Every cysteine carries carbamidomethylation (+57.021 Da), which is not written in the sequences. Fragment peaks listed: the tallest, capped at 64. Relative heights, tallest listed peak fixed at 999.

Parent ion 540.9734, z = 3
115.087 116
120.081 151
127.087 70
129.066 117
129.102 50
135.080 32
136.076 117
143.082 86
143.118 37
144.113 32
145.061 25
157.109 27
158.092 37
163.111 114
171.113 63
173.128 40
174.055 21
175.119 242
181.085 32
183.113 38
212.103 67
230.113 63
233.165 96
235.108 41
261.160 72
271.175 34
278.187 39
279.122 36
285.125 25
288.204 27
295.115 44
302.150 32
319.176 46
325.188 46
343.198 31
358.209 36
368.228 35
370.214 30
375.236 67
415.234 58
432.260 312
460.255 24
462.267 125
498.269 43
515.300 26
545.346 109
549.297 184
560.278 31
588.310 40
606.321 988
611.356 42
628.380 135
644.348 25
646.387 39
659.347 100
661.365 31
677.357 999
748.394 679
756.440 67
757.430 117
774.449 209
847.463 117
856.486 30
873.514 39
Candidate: IFK[Carbamyl]LTQVAAGSSSIR (90%)
PTMs: carbamylation on K3
Calculated monoisotopic mass: 1619.8995 Da
Annotated peaks:
mz,ion
115.087,internal AA-CO
120.081,imm. F
129.066,internal AG
143.082,internal AA
143.118,internal VA-CO
145.061,internal GS
157.109,y1-H2O+
158.092,y1-NH3+
171.113,internal VA
175.119,y1+
212.103,internal TQ-H2O
230.113,internal TQ
233.165,a2+
261.160,b2+
271.175,y2-NH3+
288.204,y2+
319.176,internal FK[Carbamyl]
325.188,internal LTQ-H2O
343.198,internal LTQ
358.209,y3-NH3+
375.236,y3+
415.234,b3-NH3+
432.260,b3+
462.267,y4+
545.346,b4+
549.297,y5+
588.310,y6-H2O+
606.321,y6+
628.380,b5-H2O+
646.387,b5+
659.347,y7-H2O+
677.357,y7+
748.394,y8+
756.440,b6-H2O+
757.430,b6-NH3+
774.449,b6+
847.463,y9+
856.486,b7-NH3+
873.514,b7+

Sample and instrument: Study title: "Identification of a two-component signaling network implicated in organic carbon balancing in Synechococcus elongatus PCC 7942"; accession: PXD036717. Taxonomy: Synechococcus elongatus PCC 7942 = FACHB-805. The sample: strain: PCC 7942; material: cells; genotype: sucrose export strain (CscB-SPS); extract: streptavidin-enriched biotinylated proteins; comparison: CikB-APEX2 bait versus parent strain without fusion. Protein digestion was performed with trypsin. Acquired on Q Exactive. Note that fragments of known charge are reported as if singly charged.